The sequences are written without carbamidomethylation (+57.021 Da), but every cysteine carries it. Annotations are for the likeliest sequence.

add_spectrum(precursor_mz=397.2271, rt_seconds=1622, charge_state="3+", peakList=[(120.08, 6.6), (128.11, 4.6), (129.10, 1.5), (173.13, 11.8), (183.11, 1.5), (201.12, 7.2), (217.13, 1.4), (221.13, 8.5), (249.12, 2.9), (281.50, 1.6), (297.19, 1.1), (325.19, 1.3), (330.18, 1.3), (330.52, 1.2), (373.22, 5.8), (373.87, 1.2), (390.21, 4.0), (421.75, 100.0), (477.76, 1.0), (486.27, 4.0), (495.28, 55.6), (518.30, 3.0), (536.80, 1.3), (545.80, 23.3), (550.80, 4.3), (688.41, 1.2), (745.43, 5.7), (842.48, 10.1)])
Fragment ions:
120.08 immonium F
173.13 a2+
183.11 b2-H2O+
201.12 b2+
221.13 TF-CO internal
249.12 TF internal
281.50 y9+++
325.19 PGGL internal
330.18 b3-H2O+
330.52 y10+++
373.22 y8++
390.21 y4+
421.75 y9++
486.27 y10-H2O++
495.28 y10++
518.30 y5+
536.80 y11-H2O++
545.80 y11++
688.41 y7+
745.43 y8+
842.48 y9+
Best candidate: VTFPGGLKGSAR 99%
Modifications: none | Theoretical neutral mass: 1188.6615 Da | Error: -1.7 ppm | Order not fixed by the main ion series: G6-L7, G9-R12

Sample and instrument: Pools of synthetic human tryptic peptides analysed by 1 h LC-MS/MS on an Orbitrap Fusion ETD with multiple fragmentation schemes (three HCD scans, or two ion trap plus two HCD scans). Conditions of this sample: run type: standard. The spectra were recorded with HCD fragmentation. Material: synthetic peptides.